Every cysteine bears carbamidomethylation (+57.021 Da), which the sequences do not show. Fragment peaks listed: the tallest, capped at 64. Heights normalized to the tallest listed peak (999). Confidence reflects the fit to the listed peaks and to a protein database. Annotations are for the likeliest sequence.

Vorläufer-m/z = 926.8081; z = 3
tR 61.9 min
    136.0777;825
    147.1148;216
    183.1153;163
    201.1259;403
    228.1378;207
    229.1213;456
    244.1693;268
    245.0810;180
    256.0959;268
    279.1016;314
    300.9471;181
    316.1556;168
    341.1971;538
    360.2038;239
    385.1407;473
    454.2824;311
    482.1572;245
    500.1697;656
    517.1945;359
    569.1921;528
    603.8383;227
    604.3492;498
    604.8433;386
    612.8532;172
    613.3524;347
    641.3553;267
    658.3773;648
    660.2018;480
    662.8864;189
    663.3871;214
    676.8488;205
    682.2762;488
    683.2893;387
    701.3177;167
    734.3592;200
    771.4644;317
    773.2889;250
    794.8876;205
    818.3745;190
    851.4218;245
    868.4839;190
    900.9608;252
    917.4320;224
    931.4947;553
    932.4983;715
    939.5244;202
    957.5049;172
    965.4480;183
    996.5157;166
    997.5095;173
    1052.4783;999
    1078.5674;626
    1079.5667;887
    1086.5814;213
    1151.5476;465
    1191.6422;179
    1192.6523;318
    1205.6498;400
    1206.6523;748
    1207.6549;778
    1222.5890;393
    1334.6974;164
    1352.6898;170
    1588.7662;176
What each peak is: y1+ +K (147.1148); y2+ +P (244.1693); y5+ +LM[Oxidation]H (641.3553); y7+ +NI (868.4839); y8+ +A (939.5244); y9+ +F (1086.5814); y14+ (1588.7662); y14++ (794.8876); y15++ +L (851.4218); y16++ +V (900.9608); y17++ +I (957.5049); b2+ +LD (229.1213); a2+ (201.1259); imm Y (136.0777)
Top hit: LDYDTSGLIVLTNDGDFANILM[Oxidation]HPK, 0.90
Mods: oxidation on M22
Molecular formula: C123H192N30O41S
Precursor mass error: +15.9 ppm
Explained intensity: 18%
Backbone bonds with an ion: 11 of 24
Protein: Pseudouridine synthase (rluB, A0A1D2LJ05)
Neutral mass: 2777.402 Da
Further peaks fit a co-eluting peptide: SLDEGQAVSFDVEDGQR, 2+, precursor 926.43. Ions: b3+ (316.1556); y3+ (360.2038); b7+ (701.3177); y7+ (818.3745); y8+ (965.4480); y9+ (1052.4783); y10+ (1151.5476); y11+ (1222.5890)

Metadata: Experimental condition: material: bacterial cells; medium: meat simulation medium; time: exponential growth phase. Protease for the digest: trypsin. Acquisition: HCD on Q Exactive HF-X.